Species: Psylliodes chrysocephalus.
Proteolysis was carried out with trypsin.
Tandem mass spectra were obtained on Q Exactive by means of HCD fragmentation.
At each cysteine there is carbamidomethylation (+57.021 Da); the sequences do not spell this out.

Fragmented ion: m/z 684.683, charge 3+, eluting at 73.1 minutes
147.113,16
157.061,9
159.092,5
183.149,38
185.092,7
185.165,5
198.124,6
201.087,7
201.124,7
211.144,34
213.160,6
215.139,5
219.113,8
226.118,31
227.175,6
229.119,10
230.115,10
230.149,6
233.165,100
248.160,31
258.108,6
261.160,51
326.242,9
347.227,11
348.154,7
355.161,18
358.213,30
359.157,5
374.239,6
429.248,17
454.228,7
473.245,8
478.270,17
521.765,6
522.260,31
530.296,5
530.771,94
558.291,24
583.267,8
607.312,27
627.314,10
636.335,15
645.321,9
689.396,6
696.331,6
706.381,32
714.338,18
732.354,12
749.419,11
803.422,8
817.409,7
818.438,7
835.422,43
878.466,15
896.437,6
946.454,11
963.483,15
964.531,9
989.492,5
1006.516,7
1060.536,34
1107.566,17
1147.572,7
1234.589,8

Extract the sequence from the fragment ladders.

The precursor, m/z 684.683 with charge state 3+, has neutral mass 2051.027 Da.

y ions read from the C-terminal end; the starting point is water plus a proton (19.018):
y1 147.113: +128.095 = K
y2 248.160: +101.047 = T
y3 347.227: +99.067 = V
y4 478.270: +131.043 = M
y5 607.312: +129.042 = E
y6 706.381: +99.069 = V
y7 835.422: +129.041 = E
y8 963.483: +128.061 = Q
y9 1060.536: +97.053 = P
y10 1147.572: +87.036 = S
y11 1234.589: +87.017 = S
Going from the last y ion to the whole peptide (MH+): 817.45 = an unread stretch

With a proton (1.007) as the starting point, the b ladder from the N-terminus reads:
b2 261.160: +260.153 = a gap that fits F + L/I (order open)
b3 358.213: +97.053 = P
b? 689.396: +331.183 = an unread stretch
b? 818.438: +129.042 = E

Putting the steps together: (260.153 Da)P(331.183 Da)ESSPQEVEMVTK. This is not a full sequence.

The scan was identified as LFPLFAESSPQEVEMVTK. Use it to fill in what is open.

Gap 260.153 -> LF (260.152)
Gap 331.183 -> LFA (331.190)
Total: 2051.029 Da calculated, 2051.027 Da from the precursor.

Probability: 99%
Peaks accounted for:
147.113,y1+
183.149,int(PL-CO)
185.092,int(SP)
198.124,int(PQ-CO)
201.087,int(AE)
201.124,int(VT)
211.144,int(PL)
219.113,int(FA)
226.118,int(PQ)
229.119,int(EV)
230.115,int(QE-CO)
230.149,y2-H2O+
233.165,a2+
248.160,y2+
258.108,int(QE)
261.160,b2+
347.227,y3+
348.154,int(FAE)
355.161,int(PQE)
358.213,b3+
429.248,int(PLFA)
454.228,int(PQEV)
478.270,y4+
521.765,y9-H2O++
522.260,y9-NH3++
530.771,y9++
558.291,int(PLFAE)
607.312,y5+
645.321,int(PLFAES)
689.396,b6+
706.381,y6+
817.409,y7-H2O+
818.438,b7+
835.422,y7+
896.437,y16++
946.454,y8-NH3+
963.483,y8+
1060.536,y9+
1147.572,y10+
1234.589,y11+